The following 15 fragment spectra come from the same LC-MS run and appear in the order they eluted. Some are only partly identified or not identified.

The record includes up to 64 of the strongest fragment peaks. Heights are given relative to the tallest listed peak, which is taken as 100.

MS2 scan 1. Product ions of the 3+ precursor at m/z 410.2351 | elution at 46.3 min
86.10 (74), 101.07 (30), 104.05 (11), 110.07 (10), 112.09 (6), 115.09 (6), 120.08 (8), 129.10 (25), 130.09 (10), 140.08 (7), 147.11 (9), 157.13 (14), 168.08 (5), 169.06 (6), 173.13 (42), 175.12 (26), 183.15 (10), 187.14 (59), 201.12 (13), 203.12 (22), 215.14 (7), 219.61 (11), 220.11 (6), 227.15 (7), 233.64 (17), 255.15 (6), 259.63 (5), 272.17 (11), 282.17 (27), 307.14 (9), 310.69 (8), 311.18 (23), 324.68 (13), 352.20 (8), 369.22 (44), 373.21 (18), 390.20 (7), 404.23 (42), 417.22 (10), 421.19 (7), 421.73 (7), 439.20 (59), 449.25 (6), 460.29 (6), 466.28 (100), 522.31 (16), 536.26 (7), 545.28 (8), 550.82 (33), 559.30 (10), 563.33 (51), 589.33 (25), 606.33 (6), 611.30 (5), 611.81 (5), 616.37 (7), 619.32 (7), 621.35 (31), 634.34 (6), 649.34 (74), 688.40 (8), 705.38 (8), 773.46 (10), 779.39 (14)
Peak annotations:
mz,ion
86.10,L/I immonium
101.07,a1
112.09,R-NH3 immonium
168.08,b2-H2O
169.06,b2-NH3
175.12,y1
219.61,b5-H2O++
220.11,b5-NH3++
233.64,y4++
255.15,y2-NH3
272.17,y2
282.17,y5++
324.68,b7-H2O++
352.20,y3-NH3
369.22,y3
373.21,b8-H2O++
404.23,precursor-H2O+++
421.73,b9-H2O++
439.20,b5-NH3
449.25,y4-NH3
466.28,y4
522.31,y10++
536.26,b6-NH3
550.82,y11++
563.33,y5
649.34,b7-NH3
773.46,y7
Rank 1: QGGGRPLPPPPR [near certain, 99%]
Matched intensity: 60%
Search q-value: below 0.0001
Stretches of unproven order: G3-R5, P6-L7

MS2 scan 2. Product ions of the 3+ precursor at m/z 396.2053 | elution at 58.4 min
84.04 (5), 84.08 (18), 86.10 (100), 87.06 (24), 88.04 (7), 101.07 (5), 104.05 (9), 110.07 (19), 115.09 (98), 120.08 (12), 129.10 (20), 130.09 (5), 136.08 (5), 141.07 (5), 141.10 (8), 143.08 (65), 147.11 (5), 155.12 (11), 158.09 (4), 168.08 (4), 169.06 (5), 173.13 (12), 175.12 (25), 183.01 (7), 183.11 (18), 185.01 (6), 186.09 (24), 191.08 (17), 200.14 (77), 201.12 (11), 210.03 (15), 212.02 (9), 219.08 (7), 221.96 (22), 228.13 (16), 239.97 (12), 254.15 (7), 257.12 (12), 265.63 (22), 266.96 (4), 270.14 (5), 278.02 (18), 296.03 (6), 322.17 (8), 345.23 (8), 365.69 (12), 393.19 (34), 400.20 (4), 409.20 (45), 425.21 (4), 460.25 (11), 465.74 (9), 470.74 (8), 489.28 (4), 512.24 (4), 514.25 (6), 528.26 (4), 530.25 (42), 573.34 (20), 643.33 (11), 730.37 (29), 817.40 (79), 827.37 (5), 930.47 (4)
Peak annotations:
mz,ion
86.10,L/I immonium
87.06,N immonium
104.05,M immonium
110.07,H immonium
115.09,a2
143.08,b2
158.09,y1-NH3
173.13,int IS-CO
175.12,y1
183.11,int IS-H2O
186.09,int AN
191.08,int SM-CO
200.14,int NI-CO
201.12,int IS
219.08,int SM
228.13,int NI
257.12,b3
265.63,y4++
322.17,y5++
365.69,y6++
393.19,y3
400.20,y7-H2O++
409.20,y7++
425.21,int SSIH
465.74,y8++
512.24,y4-H2O
514.25,y9-NH3++
530.25,y4
643.33,y5
730.37,y6
817.40,y7
Rank 1: AANISSIHSMR [near certain, 99%]
Matched intensity: 74%
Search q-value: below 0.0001
Stretches of unproven order: S9-M10

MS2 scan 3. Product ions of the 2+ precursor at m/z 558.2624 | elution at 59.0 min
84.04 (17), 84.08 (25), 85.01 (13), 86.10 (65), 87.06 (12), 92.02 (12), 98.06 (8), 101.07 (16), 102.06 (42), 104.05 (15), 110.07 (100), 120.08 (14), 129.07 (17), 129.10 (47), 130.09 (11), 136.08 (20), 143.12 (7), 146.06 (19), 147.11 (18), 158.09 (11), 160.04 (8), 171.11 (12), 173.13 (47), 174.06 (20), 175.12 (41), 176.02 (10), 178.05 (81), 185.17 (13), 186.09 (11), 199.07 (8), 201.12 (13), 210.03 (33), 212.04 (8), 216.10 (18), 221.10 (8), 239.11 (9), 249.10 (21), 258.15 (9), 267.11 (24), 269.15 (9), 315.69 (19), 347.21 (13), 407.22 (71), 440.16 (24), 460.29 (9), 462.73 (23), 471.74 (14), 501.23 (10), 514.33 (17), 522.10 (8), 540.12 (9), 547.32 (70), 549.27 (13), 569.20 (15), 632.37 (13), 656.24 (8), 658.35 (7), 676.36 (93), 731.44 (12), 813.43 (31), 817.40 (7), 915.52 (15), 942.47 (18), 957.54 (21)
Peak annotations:
mz,ion
84.04,E-H2O immonium
86.10,L/I immonium
102.06,E immonium
104.05,M immonium
110.07,H immonium
146.06,a1
158.09,y1-NH3
173.13,int SI-CO
174.06,b1
175.12,y1
201.12,int SI
239.11,int EH-CO
249.10,int EH-H2O
267.11,int EH
347.21,y3
407.22,y7++
440.16,b3
460.29,y4
462.73,y8-H2O++
471.74,y8++
547.32,y5
569.20,b4
656.24,b5
658.35,y6-H2O
676.36,y6
813.43,y7
942.47,y8
Rank 1: (ac)-MEHESITAR [near certain, 99%]
Matched intensity: 59%
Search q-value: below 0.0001
Stretches of unproven order: T7-A8

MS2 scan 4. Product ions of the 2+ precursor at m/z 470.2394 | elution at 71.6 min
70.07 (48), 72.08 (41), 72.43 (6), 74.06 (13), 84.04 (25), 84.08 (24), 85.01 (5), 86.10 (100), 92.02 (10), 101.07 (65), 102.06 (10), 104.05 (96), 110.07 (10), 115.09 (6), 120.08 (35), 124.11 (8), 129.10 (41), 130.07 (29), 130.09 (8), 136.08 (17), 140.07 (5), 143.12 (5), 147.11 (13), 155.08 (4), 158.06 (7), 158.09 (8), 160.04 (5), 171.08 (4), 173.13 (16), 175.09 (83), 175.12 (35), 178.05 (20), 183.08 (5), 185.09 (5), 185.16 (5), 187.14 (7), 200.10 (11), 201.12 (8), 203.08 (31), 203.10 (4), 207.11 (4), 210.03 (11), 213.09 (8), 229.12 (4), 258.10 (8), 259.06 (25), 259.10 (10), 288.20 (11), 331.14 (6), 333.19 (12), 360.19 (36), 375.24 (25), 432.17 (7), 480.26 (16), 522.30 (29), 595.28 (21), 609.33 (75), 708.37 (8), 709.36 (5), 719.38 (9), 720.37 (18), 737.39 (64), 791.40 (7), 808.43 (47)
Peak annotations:
mz,ion
84.04,Q-NH3 immonium
86.10,L/I immonium
101.07,Q immonium
104.05,M immonium
120.08,F immonium
158.09,y1-NH3
173.13,int SL-CO
175.09,a2
175.12,y1
200.10,int AQ
201.12,int SL
203.08,b2
288.20,y2
331.14,b3
360.19,y6-H2O++
375.24,y3
522.30,y4
609.33,y5
719.38,y6-H2O
720.37,y6-NH3
737.39,y6
791.40,y7-NH3
808.43,y7
Rank 1: MAQSFSLR [near certain, 99%]
Matched intensity: 62%
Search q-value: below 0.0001
Stretches of unproven order: none

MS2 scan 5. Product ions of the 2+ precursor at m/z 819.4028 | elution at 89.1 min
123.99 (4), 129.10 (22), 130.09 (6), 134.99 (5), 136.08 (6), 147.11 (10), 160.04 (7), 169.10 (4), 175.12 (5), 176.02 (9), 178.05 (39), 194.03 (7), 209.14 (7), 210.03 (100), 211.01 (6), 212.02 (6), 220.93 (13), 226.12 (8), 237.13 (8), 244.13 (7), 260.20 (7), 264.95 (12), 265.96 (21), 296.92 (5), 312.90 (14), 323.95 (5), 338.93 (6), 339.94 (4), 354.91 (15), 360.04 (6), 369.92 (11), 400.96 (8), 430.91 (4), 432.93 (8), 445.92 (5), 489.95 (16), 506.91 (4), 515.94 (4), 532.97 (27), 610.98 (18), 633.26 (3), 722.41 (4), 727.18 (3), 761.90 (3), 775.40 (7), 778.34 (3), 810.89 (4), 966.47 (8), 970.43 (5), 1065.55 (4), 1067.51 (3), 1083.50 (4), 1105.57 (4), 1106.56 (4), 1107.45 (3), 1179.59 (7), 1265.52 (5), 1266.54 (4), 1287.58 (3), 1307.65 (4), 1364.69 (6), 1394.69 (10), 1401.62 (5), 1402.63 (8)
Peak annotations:
mz,ion
129.10,y1-H2O
130.09,y1-NH3
136.08,Y immonium
147.11,y1
226.12,b2-H2O
244.13,b2
260.20,y2
633.26,b11++
722.41,y6
761.90,y13++
810.89,precursor-NH3++
966.47,y8
1065.55,y9
1179.59,y10
1265.52,b11
1307.65,y11
1394.69,y12
Rank 1: DKSQNVEDYEGIIK [near certain, 99%]
Matched intensity: 20%
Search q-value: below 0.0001
Stretches of unproven order: E7-D8, Y9-G11

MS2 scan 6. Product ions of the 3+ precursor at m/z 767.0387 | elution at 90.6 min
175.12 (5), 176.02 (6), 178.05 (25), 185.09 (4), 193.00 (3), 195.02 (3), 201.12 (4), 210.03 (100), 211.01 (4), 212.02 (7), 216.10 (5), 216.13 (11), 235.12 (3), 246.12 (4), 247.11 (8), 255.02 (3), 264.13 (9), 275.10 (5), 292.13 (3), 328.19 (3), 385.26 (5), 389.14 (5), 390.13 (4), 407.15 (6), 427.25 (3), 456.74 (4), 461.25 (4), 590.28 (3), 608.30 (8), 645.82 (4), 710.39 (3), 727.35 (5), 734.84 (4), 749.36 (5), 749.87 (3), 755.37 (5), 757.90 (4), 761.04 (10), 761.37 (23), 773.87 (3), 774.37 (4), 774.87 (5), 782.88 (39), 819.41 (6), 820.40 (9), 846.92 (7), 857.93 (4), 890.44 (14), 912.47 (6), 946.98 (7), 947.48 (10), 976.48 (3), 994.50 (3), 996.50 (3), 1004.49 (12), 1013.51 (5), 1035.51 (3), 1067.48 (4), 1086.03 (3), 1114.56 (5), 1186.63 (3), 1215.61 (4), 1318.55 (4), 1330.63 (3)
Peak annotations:
mz,ion
175.12,y1
201.12,int IS
216.13,int SK
235.12,int PH
264.13,a2
275.10,b2-NH3
292.13,b2
389.14,b3-H2O
390.13,b3-NH3
407.15,b3
456.74,y8++
461.25,y4
590.28,y5
608.30,y11++
727.35,y6
749.36,b13-H2O++
749.87,b13-NH3++
761.04,precursor-H2O+++
761.37,precursor-NH3+++
773.87,y14-H2O++
774.37,y14-NH3++
774.87,y14-NH3++ iso1
782.88,y14++
846.92,y15++
890.44,y16++
912.47,y8
946.98,y17++
947.48,y17++ iso1
996.50,y9-NH3
1004.49,y18++
1013.51,y9
1067.48,b9-NH3
1086.03,y19++
1114.56,y10
1215.61,y11
1330.63,y12
Rank 1: QYDISKPHDTTTKGHETQGR [near certain, 99%]
Matched intensity: 51%
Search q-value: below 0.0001
Protein's organism: Arabidopsis thaliana
Stretches of unproven order: P7-H8, K13-G14, T17-G19

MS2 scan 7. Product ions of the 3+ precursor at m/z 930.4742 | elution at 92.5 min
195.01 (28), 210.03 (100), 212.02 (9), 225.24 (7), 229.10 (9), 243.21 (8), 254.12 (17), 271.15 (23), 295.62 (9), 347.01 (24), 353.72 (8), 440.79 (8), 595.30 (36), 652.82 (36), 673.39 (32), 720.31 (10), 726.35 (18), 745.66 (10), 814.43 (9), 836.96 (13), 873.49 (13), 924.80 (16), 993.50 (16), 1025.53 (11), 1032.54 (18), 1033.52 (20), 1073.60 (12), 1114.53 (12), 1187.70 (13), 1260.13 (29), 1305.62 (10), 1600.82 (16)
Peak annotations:
mz,ion
254.12,b2-NH3
271.15,b2
595.30,y12++
652.82,y13++
726.35,b7
924.80,precursor-NH3+++
993.50,b10
1032.54,y21++
1260.13,y26++
Rank 1: NRPAASEPVAPLPANDRVGYGGPPSGSR [toss-up, 60%]

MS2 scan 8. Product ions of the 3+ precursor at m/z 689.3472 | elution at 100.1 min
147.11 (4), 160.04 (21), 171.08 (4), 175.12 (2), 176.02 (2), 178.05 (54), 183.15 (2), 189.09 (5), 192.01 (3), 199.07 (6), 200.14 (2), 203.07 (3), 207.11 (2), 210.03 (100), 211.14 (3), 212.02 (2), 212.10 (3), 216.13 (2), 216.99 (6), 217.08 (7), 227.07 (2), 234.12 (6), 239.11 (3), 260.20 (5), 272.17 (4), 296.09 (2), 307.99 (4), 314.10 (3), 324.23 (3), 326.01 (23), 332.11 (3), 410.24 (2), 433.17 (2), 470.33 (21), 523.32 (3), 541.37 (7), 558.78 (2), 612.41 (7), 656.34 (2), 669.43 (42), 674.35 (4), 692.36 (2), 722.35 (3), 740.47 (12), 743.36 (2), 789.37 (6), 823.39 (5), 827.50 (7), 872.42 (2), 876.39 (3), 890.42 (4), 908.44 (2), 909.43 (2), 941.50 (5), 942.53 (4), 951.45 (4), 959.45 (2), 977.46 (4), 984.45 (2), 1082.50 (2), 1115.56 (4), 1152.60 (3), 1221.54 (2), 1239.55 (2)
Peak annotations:
mz,ion
147.11,y1
189.09,a2
199.07,b2-H2O
217.08,b2
260.20,y2
314.10,int SED-H2O
324.23,int PLL
332.11,int SED
470.33,y4
541.37,y5
612.41,y6
669.43,y7
674.35,b6-H2O
692.36,b6
740.47,y8
789.37,b7-H2O
827.50,y9
890.42,b8-H2O
908.44,b8
942.53,y10
951.45,b19-H2O++
977.46,b9-H2O
1239.55,b11
Rank 1: ESFSKLDTSEDSAGAAPLLK [near certain, 99%]
Matched intensity: 35%
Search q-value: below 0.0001
Stretches of unproven order: E1-S2, F3-L6, D7-T8, S9-E10, P17-L18

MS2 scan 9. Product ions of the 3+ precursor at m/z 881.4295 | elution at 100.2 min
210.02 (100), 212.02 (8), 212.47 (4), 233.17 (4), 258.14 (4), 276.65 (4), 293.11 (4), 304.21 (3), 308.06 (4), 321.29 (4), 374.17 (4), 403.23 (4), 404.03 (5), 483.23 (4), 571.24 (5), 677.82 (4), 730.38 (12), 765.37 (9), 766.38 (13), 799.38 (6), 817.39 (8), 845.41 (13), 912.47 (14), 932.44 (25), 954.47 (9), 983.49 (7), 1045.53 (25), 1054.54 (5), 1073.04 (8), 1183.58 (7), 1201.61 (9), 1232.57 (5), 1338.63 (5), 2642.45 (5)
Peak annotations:
mz,ion
258.14,y2-NH3
403.23,y3
571.24,b5-H2O
677.82,b13++
730.38,y8
799.38,b7
845.41,y9
912.47,b8
932.44,y10
983.49,b9
1045.53,y11
1054.54,b10
1183.58,b11
1201.61,y13
Rank 1: ESEKDPLIAAENGSGVLSDGGGGVQQK [very likely, 90%]
Matched intensity: 40%
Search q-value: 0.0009
Stretches of unproven order: E1-L7, N12-G13, G15-V16, G20-V24, Q25-K27

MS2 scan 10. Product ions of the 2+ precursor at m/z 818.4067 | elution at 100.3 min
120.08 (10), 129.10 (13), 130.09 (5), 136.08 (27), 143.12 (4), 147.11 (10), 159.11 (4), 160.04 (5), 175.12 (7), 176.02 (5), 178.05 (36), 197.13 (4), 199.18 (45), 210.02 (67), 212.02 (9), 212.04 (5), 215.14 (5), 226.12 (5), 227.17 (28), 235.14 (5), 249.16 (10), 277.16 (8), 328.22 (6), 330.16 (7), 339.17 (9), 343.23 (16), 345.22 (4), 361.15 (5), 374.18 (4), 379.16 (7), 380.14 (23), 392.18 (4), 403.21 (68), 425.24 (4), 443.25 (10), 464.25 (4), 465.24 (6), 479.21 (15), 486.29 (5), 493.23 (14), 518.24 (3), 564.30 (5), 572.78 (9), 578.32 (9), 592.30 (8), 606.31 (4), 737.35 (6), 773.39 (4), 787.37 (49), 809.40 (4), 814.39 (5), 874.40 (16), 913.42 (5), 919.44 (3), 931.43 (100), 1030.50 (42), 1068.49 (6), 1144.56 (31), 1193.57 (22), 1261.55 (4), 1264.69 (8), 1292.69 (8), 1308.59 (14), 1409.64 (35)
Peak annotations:
mz,ion
136.08,Y immonium
175.12,y1
197.13,int IT-H2O
199.18,a2
215.14,int IT
227.17,b2
328.22,b3
380.14,int TDY
403.21,y3
425.24,b4-H2O
443.25,b4
479.21,int TDYV
493.23,int ITDY
518.24,y4
578.32,a5
606.31,b5
787.37,y7
809.40,precursor-H2O++
874.40,y8
913.42,y9-H2O
931.43,y9
1030.50,y10
1193.57,y11
1308.59,y12
1409.64,y13
Rank 1: IITDYVGSPATDPMR [near certain, 99%]
Matched intensity: 60%
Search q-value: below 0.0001
Stretches of unproven order: P9-T11, P13-M14

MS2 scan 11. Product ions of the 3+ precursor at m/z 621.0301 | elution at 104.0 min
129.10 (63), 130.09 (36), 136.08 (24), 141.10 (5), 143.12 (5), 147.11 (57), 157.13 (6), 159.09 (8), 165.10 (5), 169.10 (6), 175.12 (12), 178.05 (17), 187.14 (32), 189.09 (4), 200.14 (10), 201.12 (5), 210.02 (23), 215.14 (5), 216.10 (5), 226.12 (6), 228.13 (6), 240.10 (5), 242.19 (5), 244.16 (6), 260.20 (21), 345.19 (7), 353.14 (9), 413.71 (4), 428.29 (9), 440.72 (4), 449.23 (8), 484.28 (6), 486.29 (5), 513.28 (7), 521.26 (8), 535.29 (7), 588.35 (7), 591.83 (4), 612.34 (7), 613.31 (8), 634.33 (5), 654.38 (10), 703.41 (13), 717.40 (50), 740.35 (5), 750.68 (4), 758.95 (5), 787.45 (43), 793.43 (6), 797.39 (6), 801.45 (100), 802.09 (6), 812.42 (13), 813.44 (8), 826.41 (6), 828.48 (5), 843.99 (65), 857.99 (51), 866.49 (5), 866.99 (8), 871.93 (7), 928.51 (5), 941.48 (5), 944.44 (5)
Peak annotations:
mz,ion
129.10,y1-H2O
130.09,y1-NH3
141.10,int PA-CO
147.11,y1
169.10,int PA
189.09,b2
242.19,y2-H2O
260.20,y2
345.19,b3
413.71,b8++
428.29,y4
440.72,b9-NH3++
449.23,b9++
612.34,b12++
613.31,b6
717.40,b14++
758.95,y15++
801.45,b16++
826.41,b8
828.48,y16-NH3++
857.99,b17++
Rank 1: STRGPNVNAAVRPLPALK [near certain, 99%]
Matched intensity: 51%
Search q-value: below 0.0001
Stretches of unproven order: S1-T2, G4-N6, V7-N8, A10-R12, P13-L14, P15-A16

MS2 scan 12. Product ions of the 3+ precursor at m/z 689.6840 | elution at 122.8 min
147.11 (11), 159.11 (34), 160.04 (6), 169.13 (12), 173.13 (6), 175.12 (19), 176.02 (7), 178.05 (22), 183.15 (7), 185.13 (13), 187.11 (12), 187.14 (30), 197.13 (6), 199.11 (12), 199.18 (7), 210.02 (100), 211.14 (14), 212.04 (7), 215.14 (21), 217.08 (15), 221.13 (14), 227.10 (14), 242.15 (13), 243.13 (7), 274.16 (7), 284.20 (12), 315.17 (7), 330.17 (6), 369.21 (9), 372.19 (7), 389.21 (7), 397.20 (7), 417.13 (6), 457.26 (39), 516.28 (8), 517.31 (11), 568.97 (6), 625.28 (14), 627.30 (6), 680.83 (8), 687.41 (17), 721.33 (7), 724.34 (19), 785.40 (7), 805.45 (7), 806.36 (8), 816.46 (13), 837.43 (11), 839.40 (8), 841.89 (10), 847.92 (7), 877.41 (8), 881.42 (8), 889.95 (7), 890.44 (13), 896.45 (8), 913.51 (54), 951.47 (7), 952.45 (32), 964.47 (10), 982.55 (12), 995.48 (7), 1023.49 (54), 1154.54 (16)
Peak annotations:
mz,ion
147.11,y1
242.15,b3
372.19,y3-NH3
389.21,y3
397.20,int PEGI
457.26,y8++
517.31,y4
625.28,b6
687.41,y6
724.34,b7
816.46,y7
837.43,b8
839.40,y15-NH3++
847.92,y15++
913.51,y8
952.45,b9
1023.49,b10
1154.54,b11
Rank 1: AAVMHDVLDAMPEGIKQNK [near certain, 99%]
Matched intensity: 37%
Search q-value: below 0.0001
Stretches of unproven order: A1-V3, H5-D6, G14-I15, Q17-N18

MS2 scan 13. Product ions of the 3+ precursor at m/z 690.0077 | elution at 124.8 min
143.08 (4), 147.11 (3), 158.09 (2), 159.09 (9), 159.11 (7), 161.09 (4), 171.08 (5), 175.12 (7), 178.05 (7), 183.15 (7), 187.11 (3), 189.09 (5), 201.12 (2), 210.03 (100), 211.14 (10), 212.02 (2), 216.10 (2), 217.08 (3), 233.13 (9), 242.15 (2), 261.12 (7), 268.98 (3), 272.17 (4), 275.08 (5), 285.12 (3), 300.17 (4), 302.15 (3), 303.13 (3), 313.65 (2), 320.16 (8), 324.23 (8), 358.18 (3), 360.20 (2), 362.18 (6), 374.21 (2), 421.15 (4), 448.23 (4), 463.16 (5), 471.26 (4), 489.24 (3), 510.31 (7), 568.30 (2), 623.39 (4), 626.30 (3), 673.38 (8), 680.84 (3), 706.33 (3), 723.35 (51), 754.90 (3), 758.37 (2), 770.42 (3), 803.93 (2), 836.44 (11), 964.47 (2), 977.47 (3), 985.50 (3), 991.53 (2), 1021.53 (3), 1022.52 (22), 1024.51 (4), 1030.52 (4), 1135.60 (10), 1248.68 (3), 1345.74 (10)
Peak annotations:
mz,ion
158.09,y1-NH3
159.09,W immonium
161.09,a2
171.08,b2-H2O
175.12,y1
183.15,int PI-CO
189.09,b2
211.14,int PI
216.10,int TN
233.13,int PY-CO
261.12,int PY
272.17,int IW-CO
275.08,int NC(cam)
285.12,b3-H2O
300.17,int IW
303.13,b3
313.65,y5++
324.23,int PII
358.18,int PYP
360.20,y3
362.18,y6++
374.21,int YPI
421.15,int C(cam)PY
463.16,b4
471.26,int PYPI
489.24,y4
510.31,int PIIW
568.30,y9++
623.39,int PIIWI
626.30,y5
673.38,y11++
706.33,y6-NH3
723.35,y6
754.90,y12++
770.42,int PYPIIW
836.44,y7
1022.52,y8
1135.60,y9
1248.68,y10
1345.74,y11
Rank 1: STNC(cam)PYPIIWIPHENAR [near certain, 99%]
Matched intensity: 60%
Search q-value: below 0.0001
Stretches of unproven order: S1-T2, N15-A16

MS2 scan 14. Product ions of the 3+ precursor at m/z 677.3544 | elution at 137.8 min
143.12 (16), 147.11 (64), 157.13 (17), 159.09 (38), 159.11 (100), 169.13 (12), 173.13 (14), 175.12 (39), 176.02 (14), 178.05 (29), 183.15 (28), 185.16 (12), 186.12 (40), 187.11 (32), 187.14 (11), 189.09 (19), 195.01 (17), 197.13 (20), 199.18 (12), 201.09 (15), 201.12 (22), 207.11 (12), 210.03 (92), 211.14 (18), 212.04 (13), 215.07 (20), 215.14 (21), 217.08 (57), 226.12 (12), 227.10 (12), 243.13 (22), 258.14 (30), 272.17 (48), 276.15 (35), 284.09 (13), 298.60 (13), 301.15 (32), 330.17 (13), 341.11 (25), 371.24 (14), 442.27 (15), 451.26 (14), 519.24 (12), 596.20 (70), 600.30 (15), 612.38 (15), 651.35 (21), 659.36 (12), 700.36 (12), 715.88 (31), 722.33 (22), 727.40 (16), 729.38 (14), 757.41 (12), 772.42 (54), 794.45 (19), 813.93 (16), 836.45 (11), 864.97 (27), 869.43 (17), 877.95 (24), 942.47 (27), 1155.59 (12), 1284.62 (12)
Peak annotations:
mz,ion
147.11,y1
215.07,b2
258.14,y2-H2O
276.15,y2
284.09,b3-H2O
330.17,int TID
341.11,b4-H2O
451.26,y7++
519.24,y4
600.30,b6
651.35,y11++
715.88,y12++
727.40,y6-H2O
772.42,y13++
836.45,y14++
864.97,y15++
869.43,b16-NH3++
877.95,b16++
942.47,b17++
Rank 1: (ac)-GDSGKLEATIDRLLNEEK [near certain, 99%]
Matched intensity: 30%
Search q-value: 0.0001
Stretches of unproven order: G1-D2, A8-D11, R12-L14, N15-E16

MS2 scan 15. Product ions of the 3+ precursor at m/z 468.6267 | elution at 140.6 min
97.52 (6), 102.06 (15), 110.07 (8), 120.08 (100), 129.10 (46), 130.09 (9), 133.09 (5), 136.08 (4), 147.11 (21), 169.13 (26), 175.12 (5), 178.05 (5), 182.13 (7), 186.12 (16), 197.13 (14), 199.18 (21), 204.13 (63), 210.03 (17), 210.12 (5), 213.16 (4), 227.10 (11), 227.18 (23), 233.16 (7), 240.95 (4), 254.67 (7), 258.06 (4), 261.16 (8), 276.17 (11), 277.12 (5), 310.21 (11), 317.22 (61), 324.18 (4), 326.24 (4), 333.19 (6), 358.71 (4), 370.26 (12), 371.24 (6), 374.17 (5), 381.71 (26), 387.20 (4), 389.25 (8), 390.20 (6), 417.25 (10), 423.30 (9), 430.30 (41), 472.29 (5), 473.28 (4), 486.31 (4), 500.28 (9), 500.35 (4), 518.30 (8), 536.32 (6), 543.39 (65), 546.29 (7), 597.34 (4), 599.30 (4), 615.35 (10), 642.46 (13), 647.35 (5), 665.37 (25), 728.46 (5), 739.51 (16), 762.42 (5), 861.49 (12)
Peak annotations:
mz,ion
102.06,E immonium
120.08,F immonium
129.10,y1-H2O
130.09,y1-NH3
147.11,y1
169.13,int PV-CO
186.12,b3-H2O++
197.13,int PV
199.18,int LL-CO
204.13,y2
213.16,int VL
227.10,int EP
227.18,int LL
233.16,int IF-CO
261.16,int IF
276.17,b2
277.12,int FE
310.21,int PVL
317.22,y3
324.18,b5-H2O++
326.24,int VLL
333.19,b5++
370.26,y7++
371.24,b3-H2O
374.17,int FEP
381.71,b6++
389.25,b3
390.20,int IFE
423.30,int PVLL
430.30,y4
518.30,int KIFE
536.32,b4
543.39,y5
642.46,y6
647.35,b5-H2O
665.37,b5
739.51,y7
762.42,b6
861.49,b7
Rank 1: FKIFEPVLLLGK [near certain, 99%]
Matched intensity: 83%
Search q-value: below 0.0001
Stretches of unproven order: F1-K2

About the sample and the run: Organism(s): Arabidopsis thaliana. GFP-AGO1 was immunoprecipitated from Arabidopsis seedlings after 1 h heat stress at 37°C and its interacting proteins were identified by mass spectrometry. Enrichment was measured against Col-0 and GFP-only control IPs. Recorded for this sample: material: seedlings, GFP immunoprecipitate. The protein sample was treated with trypsin for digestion. Acquired on Q Exactive Plus.